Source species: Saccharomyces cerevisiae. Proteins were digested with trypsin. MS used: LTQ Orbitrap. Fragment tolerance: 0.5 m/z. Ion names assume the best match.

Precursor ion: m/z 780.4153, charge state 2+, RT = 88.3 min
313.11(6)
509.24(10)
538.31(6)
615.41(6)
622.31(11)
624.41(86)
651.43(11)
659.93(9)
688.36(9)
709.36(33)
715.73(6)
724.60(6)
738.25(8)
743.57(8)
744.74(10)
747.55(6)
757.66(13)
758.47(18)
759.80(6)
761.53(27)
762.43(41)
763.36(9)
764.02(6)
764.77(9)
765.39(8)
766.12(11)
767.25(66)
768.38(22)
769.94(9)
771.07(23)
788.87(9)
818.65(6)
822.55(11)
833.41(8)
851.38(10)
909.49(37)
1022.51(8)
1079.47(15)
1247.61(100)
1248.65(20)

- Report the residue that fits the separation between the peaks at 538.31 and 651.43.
  The observed gap, 113.12, agrees with the residue mass of leucine or isoleucine (L/I), 113.08.

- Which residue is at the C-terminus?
  R (arginine).

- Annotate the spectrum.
  y12 1247.61 | y12²⁺ 624.41 | y8 909.49 | y6 709.36 | y12 13C 1248.65 | y10 1079.47 | y5 622.31 | b8 651.43 | y7 822.55 | b10 851.38 | y4 509.24 | y14²⁺ 688.36 | y13²⁺ 659.93 | y9 1022.51 | b7 538.31 | b4 313.11 | y12-H2O²⁺ 615.41

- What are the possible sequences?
  1) AIGAPAGLSISLC[Carbamidomethyl]SSR (prob. 0.99)

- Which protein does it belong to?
  Alanine--glyoxylate aminotransferase 1 (AGX1, P43567), residues 202 to 217.

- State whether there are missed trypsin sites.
  There are none.

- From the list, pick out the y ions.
  y4, y5, y6, y7, y8, y9, y10, y12, y13 and y14.